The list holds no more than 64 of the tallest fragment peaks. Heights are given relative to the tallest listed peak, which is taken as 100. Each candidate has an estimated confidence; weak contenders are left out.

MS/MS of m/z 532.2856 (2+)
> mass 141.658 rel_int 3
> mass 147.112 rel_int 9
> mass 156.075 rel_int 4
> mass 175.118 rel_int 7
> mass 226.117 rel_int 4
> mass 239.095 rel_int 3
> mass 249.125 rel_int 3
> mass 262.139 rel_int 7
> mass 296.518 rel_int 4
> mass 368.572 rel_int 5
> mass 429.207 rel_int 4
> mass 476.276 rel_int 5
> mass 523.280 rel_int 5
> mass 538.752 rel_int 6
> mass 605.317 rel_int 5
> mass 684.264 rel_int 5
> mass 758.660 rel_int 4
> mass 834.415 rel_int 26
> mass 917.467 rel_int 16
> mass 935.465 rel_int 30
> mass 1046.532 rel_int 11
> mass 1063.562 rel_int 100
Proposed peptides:
* KTTQETIDK (confidence 99%)
Modifications: none; Calculated monoisotopic mass: 1062.5557 Da; Explained intensity: 76%; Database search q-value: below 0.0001; Source protein: Adipogenesis regulatory factor (ADIRF, Q15847); Location: 48-56; Peptide ends: one end was not made by the enzyme; Order not shown by the fragments: T3-Q4, T6-I7
Annotated peaks: y1 = 147.112 | y2 = 262.139 | y4 = 476.276 | precursor-H2O++ = 523.280 | y5 = 605.317 | y7 = 834.415 | b8 = 917.467 | y8 = 935.465 | precursor = 1063.562

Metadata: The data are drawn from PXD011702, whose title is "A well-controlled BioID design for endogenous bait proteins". This sample is of Homo sapiens origin. The proteins underwent trypsin digestion. The spectra were recorded on Q Exactive. The software merged each recognised isotope cluster into one peak at charge 1.